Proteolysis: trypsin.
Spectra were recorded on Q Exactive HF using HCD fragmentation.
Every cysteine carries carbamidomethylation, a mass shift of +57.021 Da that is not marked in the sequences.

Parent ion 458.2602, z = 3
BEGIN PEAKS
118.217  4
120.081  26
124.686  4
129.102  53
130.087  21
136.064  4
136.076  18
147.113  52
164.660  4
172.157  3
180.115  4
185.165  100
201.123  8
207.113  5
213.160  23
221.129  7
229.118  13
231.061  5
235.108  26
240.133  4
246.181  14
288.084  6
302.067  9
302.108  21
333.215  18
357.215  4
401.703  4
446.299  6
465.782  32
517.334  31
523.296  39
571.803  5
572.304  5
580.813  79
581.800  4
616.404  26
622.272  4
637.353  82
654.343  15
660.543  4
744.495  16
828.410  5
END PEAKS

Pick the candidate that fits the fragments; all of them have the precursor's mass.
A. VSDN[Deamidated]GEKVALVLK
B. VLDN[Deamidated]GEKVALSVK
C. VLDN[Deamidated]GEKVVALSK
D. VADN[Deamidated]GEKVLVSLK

B (VLDN[Deamidated]GEKVALSVK).

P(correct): 99%
Interpreted peaks: 185.17 is a2, 637.35 is y12²⁺, 580.81 is y11²⁺, 129.10 is y1-H2O, 147.11 is y1, 523.30 is y10²⁺, 465.78 is y9²⁺, 517.33 is y5, 616.40 is y6, 213.16 is b2, 130.09 is y1-NH3, 333.22 is y3, 744.50 is y7, 246.18 is y2, 229.12 is internal LD, 201.12 is internal LS, 288.08 is internal DN[Deamidated]G, 446.30 is y4, 572.30 is y11-NH3²⁺, 571.80 is y11-H2O²⁺, 231.06 is internal DN[Deamidated], 357.22 is internal EKV